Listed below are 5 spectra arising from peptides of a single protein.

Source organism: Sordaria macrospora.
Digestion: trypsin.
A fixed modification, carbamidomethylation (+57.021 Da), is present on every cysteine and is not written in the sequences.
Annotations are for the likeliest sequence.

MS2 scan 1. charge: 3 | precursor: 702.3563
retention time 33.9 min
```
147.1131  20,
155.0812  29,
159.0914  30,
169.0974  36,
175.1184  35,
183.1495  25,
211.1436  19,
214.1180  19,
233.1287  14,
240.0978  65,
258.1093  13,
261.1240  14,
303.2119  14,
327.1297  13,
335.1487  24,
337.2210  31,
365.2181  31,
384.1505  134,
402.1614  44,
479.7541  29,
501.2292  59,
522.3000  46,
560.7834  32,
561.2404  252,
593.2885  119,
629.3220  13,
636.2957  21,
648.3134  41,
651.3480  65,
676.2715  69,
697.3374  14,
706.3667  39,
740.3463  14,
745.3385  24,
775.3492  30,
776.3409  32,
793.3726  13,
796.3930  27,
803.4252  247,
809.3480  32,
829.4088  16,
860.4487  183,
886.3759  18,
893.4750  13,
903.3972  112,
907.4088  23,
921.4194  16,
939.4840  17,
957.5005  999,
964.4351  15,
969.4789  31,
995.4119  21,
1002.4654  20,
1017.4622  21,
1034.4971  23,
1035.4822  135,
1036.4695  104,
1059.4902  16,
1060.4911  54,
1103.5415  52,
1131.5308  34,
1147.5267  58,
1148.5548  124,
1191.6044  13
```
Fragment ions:
  147.1131 y1 +K
  593.2885 y6
  706.3667 y7 +L
  803.4252 y8 +P
  860.4487 y9 +G
  957.5005 y10 +P
  169.0974 b2 +AP
  501.2292 b6
  629.3220 b7 +K
  907.4088 b9 +YD
  1035.4822 b10 +Q
  1148.5548 b11 +I
  939.4840 y10-18
  775.3492 b8-17
  1017.4622 b10-18
  1131.5308 b11-17
  155.0812 PG internal
  183.1495 IP-28 internal
  211.1436 IP internal
  365.2181 IPGP internal
Putative IDs:
1. APSGTSKYDQIPGPLGSQSSK (confident)

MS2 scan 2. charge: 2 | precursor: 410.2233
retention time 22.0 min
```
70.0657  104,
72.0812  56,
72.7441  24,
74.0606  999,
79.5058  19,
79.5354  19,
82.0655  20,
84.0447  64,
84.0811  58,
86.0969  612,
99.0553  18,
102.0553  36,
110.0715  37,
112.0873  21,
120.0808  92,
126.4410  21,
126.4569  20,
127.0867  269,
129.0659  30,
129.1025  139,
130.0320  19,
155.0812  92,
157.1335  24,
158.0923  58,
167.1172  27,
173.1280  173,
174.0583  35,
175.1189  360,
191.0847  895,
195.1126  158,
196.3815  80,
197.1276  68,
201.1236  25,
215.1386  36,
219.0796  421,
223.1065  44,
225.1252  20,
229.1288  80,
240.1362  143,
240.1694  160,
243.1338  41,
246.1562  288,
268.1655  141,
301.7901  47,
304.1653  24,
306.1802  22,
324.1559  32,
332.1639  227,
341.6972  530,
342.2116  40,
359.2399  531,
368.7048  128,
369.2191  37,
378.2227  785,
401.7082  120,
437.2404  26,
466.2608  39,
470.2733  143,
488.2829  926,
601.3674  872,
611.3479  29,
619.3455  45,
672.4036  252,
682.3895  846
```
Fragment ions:
  175.1189 y1 +R
  246.1562 y2 +A
  359.2399 y3 +L
  488.2829 y4 +E
  601.3674 y5 +L
  672.4036 y6 +A
  219.0796 b2 +M[Oxidation]A
  332.1639 b3 +L
  158.0923 y1-17
  229.1288 y2-17
  342.2116 y3-17
  470.2733 y4-18
  155.0812 b2-64
  268.1655 b3-64
  191.0847 a2
  304.1653 a3
  378.2227 p-64(2+)
  401.7082 p-17(2+)
  215.1386 LE-28 internal
  225.1252 LE-18 internal
  243.1338 LE internal
  84.0447 immonium E-18
  86.0969 immonium L/I
  102.0553 immonium E
  112.0873 immonium R-17
Putative IDs:
1. M[Oxidation]ALELAR (confident)

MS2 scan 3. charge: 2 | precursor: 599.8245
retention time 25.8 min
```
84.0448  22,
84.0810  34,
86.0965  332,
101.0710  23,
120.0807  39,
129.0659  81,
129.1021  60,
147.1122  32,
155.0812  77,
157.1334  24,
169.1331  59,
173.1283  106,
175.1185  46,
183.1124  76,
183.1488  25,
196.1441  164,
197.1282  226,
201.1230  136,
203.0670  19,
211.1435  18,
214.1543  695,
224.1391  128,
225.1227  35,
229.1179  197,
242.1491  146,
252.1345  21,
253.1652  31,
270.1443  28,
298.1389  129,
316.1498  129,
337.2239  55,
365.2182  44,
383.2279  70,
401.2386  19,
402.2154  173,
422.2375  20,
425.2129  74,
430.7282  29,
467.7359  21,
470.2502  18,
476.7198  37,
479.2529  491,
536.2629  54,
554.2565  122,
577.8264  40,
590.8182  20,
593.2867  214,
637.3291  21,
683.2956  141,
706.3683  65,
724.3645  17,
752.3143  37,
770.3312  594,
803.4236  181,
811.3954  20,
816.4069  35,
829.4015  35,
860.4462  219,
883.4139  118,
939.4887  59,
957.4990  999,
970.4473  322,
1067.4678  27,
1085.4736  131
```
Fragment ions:
  147.1122 y1 +K
  536.2629 y5
  593.2867 y6 +G
  706.3683 y7 +L
  803.4236 y8 +P
  402.2154 y8(2+)
  860.4462 y9 +G
  430.7282 y9(2+)
  957.4990 y10 +P
  479.2529 y10(2+)
  242.1491 b2 +QI
  129.1021 y1-18
  939.4887 y10-18
  470.2502 y10-18(2+)
  224.1391 b2-18
  225.1227 b2-17
  101.0710 a1
  214.1543 a2
  590.8182 p-18(2+)
  155.0812 PG internal
  183.1488 IP-28 internal
  211.1435 IP internal
  252.1345 PGP internal
  365.2182 IPGP internal
  422.2375 PGPLG internal
  84.0448 immonium Q-17
  84.0810 immonium K-17
  86.0965 immonium L/I
Putative IDs:
1. QIPGPLGSQSSK (confident)

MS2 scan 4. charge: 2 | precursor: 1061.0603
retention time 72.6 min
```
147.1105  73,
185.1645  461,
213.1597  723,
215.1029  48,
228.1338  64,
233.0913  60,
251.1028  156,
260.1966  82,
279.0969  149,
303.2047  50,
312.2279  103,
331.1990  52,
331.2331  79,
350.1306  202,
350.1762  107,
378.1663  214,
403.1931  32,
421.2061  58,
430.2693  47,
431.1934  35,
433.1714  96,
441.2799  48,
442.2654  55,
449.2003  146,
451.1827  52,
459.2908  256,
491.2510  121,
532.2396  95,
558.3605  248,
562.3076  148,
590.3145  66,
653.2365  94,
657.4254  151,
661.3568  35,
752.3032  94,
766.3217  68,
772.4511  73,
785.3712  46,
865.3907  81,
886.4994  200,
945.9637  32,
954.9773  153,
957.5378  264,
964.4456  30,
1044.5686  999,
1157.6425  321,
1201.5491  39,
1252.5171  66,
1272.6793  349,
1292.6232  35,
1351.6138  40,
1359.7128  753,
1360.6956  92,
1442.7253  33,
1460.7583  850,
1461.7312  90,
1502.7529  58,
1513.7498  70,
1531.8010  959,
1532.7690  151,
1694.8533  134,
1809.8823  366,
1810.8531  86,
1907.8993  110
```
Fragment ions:
  147.1105 y1 +K
  260.1966 y2 +I
  331.2331 y3 +A
  459.2908 y4 +Q
  558.3605 y5 +V
  657.4254 y6 +V
  772.4511 y7 +D
  886.4994 y8 +N
  957.5378 y9 +A
  1044.5686 y10 +S
  1157.6425 y11 +I
  1272.6793 y12 +D
  1359.7128 y13 +S
  1460.7583 y14 +T
  1531.8010 y15 +A
  1694.8533 y16 +Y
  1809.8823 y17 +N[Deamidated]
  954.9773 y18(2+) +V
  213.1597 b2 +VI
  312.2279 b3 +V
  590.3145 b5 +N[Deamidated]Y
  661.3568 b6 +A
  964.4456 b9 +TSD
  441.2799 y4-18
  442.2654 y4-17
  1442.7253 y14-18
  945.9637 y18-18(2+)
  185.1645 a2
  215.1029 VN[Deamidated] internal
  228.1338 VQ internal
  251.1028 N[Deamidated]Y-28 internal
  279.0969 N[Deamidated]Y internal
  378.1663 VN[Deamidated]Y internal
  449.2003 VN[Deamidated]YA internal
  451.1827 N[Deamidated]YAT internal
  491.2510 IVN[Deamidated]Y internal
Putative IDs:
1. VIVN[Deamidated]YATSDISANDVVQAIK (confident)

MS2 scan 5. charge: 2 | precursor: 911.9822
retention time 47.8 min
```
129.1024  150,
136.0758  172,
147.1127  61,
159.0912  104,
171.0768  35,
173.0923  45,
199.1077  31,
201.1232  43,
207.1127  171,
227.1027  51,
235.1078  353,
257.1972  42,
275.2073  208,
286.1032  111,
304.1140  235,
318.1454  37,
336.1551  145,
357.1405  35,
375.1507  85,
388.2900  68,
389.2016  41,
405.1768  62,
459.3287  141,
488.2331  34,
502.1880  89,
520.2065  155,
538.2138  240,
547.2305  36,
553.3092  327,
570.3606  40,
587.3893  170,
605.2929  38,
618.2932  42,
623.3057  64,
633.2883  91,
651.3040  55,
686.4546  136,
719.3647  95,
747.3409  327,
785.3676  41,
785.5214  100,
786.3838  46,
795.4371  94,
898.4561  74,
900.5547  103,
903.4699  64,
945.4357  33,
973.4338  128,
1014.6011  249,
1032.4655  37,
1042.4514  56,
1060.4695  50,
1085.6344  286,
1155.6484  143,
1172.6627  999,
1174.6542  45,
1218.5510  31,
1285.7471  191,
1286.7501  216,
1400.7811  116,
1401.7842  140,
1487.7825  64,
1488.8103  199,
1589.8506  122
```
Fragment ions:
  147.1127 y1 +K
  275.2073 y2 +K
  388.2900 y3 +I
  459.3287 y4 +A
  587.3893 y5 +Q
  686.4546 y6 +V
  785.5214 y7 +V
  900.5547 y8 +D
  1014.6011 y9 +N
  1085.6344 y10 +A
  1172.6627 y11 +S
  1285.7471 y12 +I
  1400.7811 y13 +D
  235.1078 b2 +YA
  336.1551 b3 +T
  538.2138 b5 +SD
  651.3040 b6 +I
  129.1024 y1-18
  257.1972 y2-18
  570.3606 y5-17
  1155.6484 y11-17
  318.1454 b3-18
  405.1768 b4-18
  520.2065 b5-18
  633.2883 b6-18
  1218.5510 b12-18
  207.1127 a2
  623.3057 a6
  903.4699 p-17(2+)
  173.0923 AT internal
  201.1232 IS internal
  286.1032 TSD-18 internal
  304.1140 TSD internal
  375.1507 ATSD internal
  136.0758 immonium Y
  1286.7501 y12 isotope
  1401.7842 y13 isotope
Putative IDs:
1. YATSDISANDVVQAIKK (confident)

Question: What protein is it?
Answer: Putative trihydroxynaphthalene reductase (tih, A7DWM6).

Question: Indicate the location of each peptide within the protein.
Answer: APSGTSKYDQIPGPLGSQSSK (6-26), QIPGPLGSQSSK (15-26), MALELAR (45-51), VIVNYATSDISANDVVQAIK (56-75), YATSDISANDVVQAIKK (60-76).

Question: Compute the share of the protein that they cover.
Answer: They account for 49 of the protein's 282 residues (17%).